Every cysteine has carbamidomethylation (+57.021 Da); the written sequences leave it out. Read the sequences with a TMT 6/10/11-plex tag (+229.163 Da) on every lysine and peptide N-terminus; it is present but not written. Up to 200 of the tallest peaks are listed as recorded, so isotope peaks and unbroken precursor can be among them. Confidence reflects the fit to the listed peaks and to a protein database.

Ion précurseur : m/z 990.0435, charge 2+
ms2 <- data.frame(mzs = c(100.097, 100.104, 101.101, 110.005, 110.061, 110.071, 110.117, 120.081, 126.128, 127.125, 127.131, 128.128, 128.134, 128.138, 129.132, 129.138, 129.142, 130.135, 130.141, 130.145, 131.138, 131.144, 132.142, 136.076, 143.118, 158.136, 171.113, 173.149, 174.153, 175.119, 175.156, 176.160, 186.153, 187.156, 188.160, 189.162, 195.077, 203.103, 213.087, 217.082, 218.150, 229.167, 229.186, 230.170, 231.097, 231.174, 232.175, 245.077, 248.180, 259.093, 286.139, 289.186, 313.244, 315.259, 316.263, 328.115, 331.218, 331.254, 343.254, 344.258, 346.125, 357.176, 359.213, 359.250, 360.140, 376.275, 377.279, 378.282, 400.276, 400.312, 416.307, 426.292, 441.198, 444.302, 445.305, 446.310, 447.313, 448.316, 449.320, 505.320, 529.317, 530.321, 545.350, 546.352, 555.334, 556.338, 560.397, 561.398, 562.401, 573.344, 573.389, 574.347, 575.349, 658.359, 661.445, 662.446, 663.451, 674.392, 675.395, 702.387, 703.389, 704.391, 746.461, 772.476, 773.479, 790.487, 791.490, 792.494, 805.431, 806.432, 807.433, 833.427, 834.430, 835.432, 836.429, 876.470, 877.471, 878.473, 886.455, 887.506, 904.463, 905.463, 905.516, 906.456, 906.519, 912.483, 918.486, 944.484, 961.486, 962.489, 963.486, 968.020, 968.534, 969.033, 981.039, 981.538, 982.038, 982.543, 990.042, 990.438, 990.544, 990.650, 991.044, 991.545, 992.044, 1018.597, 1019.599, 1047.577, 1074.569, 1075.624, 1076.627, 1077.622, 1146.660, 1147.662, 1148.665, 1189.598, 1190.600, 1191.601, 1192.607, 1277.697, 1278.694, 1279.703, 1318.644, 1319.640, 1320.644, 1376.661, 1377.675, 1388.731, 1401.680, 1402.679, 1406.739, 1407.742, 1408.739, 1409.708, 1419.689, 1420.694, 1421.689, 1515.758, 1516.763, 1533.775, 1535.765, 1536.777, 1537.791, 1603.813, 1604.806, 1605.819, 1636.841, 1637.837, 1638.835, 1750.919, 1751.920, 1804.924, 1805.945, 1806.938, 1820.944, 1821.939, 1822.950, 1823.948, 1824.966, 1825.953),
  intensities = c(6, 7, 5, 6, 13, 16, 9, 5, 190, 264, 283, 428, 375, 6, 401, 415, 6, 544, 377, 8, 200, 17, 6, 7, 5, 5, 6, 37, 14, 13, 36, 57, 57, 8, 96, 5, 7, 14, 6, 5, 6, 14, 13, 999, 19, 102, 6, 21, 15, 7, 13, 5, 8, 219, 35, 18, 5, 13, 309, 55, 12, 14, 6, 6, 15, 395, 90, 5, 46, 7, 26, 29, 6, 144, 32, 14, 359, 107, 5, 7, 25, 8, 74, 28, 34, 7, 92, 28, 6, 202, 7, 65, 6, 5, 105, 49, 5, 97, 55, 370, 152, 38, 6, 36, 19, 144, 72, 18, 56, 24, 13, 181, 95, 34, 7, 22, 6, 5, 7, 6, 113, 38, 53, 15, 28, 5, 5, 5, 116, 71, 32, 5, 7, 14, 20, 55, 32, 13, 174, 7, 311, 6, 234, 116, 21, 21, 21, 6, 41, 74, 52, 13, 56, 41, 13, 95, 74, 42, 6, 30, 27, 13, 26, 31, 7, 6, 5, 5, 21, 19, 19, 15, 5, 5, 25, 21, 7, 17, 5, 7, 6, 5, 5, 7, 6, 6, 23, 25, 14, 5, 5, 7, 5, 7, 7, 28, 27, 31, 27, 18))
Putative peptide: LTEEMAGLDETIAK
Reliability: 99%
Other possibilities: n/a
Elemental formula: C80[13C]8H149N17[15N]2O29S
Precursor mass error: +1.3 ppm
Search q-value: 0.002
Cleavage: one end was not made by the enzyme
Identified fragments: 126.128 (reporter), 127.125 (reporter), 127.131 (reporter), 128.128 (reporter), 128.134 (reporter), 128.138 (reporter), 129.132 (reporter), 129.138 (reporter), 129.142 (reporter), 130.135 (reporter), 130.141 (reporter), 130.145 (reporter), 131.138 (reporter), 131.144 (reporter), 132.142 (reporter M+1), 143.118 (int. GL-28), 171.113 (int. GL), 203.103 (int. TE-28), 213.087 (int. TE-18), 217.082 (int. DE-28), 230.170 (intact tag), 231.097 (int. TE), 231.174 (intact tag M+1), 232.175 (intact tag M+2), 245.077 (int. DE), 259.093 (int. EE), 286.139 (int. GLD), 315.259 (a1), 316.263 (a1 M+1), 328.115 (int. DET-18), 343.254 (b1), 344.258 (b1 M+1), 346.125 (int. DET), 357.176 (int. AGLD), 359.250 (y1-17), 360.140 (int. TEE), 376.275 (y1), 377.279 (y1 M+1), 378.282 (y1 M+2), 416.307 (a2), 426.292 (b2-18), 444.302 (b2), 445.305 (b2 M+1), 446.310 (b2 M+2), 447.313 (y2), 448.316 (y2 M+1), 449.320 (y2 M+2), 545.350 (a3), 546.352 (a3 M+1), 555.334 (b3-18), 556.338 (b3-18 M+1), 560.397 (y3), 561.398 (y3 M+1), 562.401 (y3 M+2), 573.344 (b3), 574.347 (b3 M+1), 575.349 (b3 M+2), 661.445 (y4), 662.446 (y4 M+1), 663.451 (y4 M+2), 674.392 (a4), 675.395 (a4 M+1), 702.387 (b4), 703.389 (b4 M+1), 704.391 (b4 M+2), 772.476 (y5-18), 773.479 (y5-18 M+1), 790.487 (y5), 791.490 (y5 M+1), 792.494 (y5 M+2), 805.431 (a5), 806.432 (a5 M+1), 807.433 (a5 M+2), 833.427 (b5), 834.430 (b5 M+1), 835.432 (b5 M+2), 836.429 (b5 M+3), 876.470 (a6), 877.471 (a6 M+1), 878.473 (a6 M+2), 886.455 (b6-18), 887.506 (y6-18), 904.463 (b6), 905.463 (b6 M+1), 905.516 (y6), 906.519 (y6 M+1), 961.486 (b7), 962.489 (b7 M+1), 963.486 (b7 M+2), 981.039 (prec-18^2+), 981.538 (prec-17^2+), 982.038 (prec-17^2+ M+1), 982.543 (prec-17^2+ M+2), 990.042 (prec^2+), 990.544 (prec^2+ M+1), 991.044 (prec^2+ M+2), 991.545 (prec^2+ M+3), 1018.597 (y7), 1019.599 (y7 M+1), 1074.569 (b8), 1075.624 (y8), 1076.627 (y8 M+1), 1077.622 (y8 M+2), 1146.660 (y9), 1147.662 (y9 M+1), 1148.665 (y9 M+2), 1189.598 (b9), 1190.600 (b9 M+1), 1191.601 (b9 M+2), 1192.607 (b9 M+3), 1277.697 (y10), 1278.694 (y10 M+1), 1279.703 (y10 M+2), 1318.644 (b10), 1319.640 (b10 M+1), 1320.644 (b10 M+2), 1388.731 (y11-18), 1401.680 (b11-18), 1402.679 (b11-18 M+1), 1406.739 (y11), 1407.742 (y11 M+1), 1408.739 (y11 M+2), 1419.689 (b11), 1420.694 (b11 M+1), 1421.689 (b11 M+2), 1603.813 (b13), 1604.806 (b13 M+1), 1605.819 (b13 M+2), 1636.841 (y13), 1637.837 (y13 M+1), 1638.835 (y13 M+2)

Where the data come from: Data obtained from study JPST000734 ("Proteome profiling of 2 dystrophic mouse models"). Taxon: Mus musculus. Proteins were proteolysed with trypsin. These are HCD spectra acquired on Q Exactive.